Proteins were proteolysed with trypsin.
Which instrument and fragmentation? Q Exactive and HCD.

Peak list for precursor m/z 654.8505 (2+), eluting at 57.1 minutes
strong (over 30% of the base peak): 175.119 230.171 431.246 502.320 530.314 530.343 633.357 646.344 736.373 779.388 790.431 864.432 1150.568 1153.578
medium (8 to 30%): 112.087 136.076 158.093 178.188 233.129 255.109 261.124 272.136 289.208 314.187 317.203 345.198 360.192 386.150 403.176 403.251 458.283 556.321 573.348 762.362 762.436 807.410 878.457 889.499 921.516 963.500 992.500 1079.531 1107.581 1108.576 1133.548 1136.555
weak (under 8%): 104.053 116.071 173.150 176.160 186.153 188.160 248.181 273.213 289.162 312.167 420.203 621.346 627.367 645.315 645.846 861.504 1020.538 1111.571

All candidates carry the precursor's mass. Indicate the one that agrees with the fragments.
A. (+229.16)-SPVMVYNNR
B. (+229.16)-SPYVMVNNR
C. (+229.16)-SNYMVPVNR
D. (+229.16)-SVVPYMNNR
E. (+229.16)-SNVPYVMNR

(E)
b and y ions matched: 5 for A, 5 for B, 7 for C, 5 for D and 13 for E.

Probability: 0.99
Ions assigned: 104.053 Imm-M, 112.087 Imm-R-17, 136.076 Imm-Y, 158.093 y1-17, 175.119 y1, 230.171 whole tag, 233.129 int. PY-28, 261.124 int. PY, 272.136 y2-17, 289.162 y2, 289.208 a1, 317.203 b1, 360.192 int. VPY, 403.176 y3-17, 403.251 a2, 420.203 y3, 431.246 b2, 502.320 a3, 530.314 b3, 627.367 b4, 645.846 prec-18^2, 646.344 prec-17^2, 762.362 y6-17, 762.436 a5, 779.388 y6, 790.431 b5, 861.504 a6, 878.457 y7, 889.499 b6, 992.500 y8, 1020.538 b7